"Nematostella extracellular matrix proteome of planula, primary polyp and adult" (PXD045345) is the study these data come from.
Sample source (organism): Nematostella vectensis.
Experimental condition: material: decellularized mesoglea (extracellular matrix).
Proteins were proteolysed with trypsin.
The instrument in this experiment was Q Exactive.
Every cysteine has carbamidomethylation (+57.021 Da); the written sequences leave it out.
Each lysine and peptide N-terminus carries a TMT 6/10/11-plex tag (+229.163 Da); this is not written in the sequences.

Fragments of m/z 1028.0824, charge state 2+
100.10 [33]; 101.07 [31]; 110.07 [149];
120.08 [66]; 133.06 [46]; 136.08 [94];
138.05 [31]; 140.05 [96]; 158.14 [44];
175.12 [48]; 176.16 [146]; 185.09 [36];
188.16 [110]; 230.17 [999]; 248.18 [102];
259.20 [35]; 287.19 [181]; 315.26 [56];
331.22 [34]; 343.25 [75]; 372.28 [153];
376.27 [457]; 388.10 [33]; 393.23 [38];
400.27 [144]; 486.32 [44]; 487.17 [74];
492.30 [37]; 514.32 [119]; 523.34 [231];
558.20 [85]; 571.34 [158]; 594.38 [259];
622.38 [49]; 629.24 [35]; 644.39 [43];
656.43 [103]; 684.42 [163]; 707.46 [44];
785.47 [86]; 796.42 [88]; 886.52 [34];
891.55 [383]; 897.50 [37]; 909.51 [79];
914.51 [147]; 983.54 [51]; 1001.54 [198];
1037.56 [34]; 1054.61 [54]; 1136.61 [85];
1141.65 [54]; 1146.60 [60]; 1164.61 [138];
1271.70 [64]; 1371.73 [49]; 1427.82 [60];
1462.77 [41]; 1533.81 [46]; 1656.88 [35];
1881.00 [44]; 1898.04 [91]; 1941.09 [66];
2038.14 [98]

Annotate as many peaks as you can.
- 376.27: y1 +K
- 523.34: y2 +F
- 594.38: y3 +A
- 707.46: y4 +I
- 891.55: y6 +PS
- 1054.61: y7 +Y
- 1141.65: y8 +S
- 1371.73: y10 +TE
- 287.19: b1 +G
- 400.27: b2 +I
- 514.32: b3 +N
- 571.34: b4 +G
- 684.42: b5 +L
- 785.47: b6 +T
- 914.51: b7 +E
- 1001.54: b8 +S
- 1164.61: b9 +Y
- 983.54: b8-H2O
- 1146.60: b9-H2O
- 259.20: a1
- 372.28: a2
- 486.32: a3
- 656.43: a5
- 886.52: a7
- 1136.61: a9
- 185.09: int PS
- 120.08: imm F
- 136.08: imm Y
- 230.17: whole tag

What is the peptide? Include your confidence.
GINGLTESYPSIAFK
Estimated confidence: 99%

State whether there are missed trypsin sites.
It has none.